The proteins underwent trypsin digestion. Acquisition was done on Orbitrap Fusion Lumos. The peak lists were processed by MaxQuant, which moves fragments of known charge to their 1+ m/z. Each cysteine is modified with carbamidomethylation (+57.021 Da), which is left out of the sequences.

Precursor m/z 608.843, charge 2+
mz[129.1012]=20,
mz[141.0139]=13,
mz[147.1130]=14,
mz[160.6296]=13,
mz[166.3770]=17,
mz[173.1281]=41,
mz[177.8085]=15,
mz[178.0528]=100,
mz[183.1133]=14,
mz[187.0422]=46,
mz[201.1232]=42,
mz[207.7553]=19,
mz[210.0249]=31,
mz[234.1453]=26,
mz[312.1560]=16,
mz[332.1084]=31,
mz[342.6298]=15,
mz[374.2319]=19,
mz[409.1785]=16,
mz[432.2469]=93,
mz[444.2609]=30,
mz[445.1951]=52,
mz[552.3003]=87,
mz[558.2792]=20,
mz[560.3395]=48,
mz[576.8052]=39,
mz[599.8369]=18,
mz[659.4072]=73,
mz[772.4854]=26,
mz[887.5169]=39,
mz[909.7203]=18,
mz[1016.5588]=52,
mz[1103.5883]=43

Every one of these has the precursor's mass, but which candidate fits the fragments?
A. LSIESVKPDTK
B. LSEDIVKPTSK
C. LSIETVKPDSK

B; LSEDIVKPTSK.

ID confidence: almost certain, 99%
Ion assignments: 129.1012 [y1-H2O]; 147.1130 [y1]; 173.1281 [a2]; 183.1133 [b2-H2O]; 201.1232 [b2]; 234.1453 [y2]; 312.1560 [b3-H2O]; 332.1084 [internal SED]; 432.2469 [y4]; 444.2609 [y8++]; 445.1951 [b4]; 552.3003 [y10++]; 558.2792 [b5]; 560.3395 [y5]; 599.8369 [precursor-H2O++]; 659.4072 [y6]; 772.4854 [y7]; 887.5169 [y8]; 1016.5588 [y9]; 1103.5883 [y10]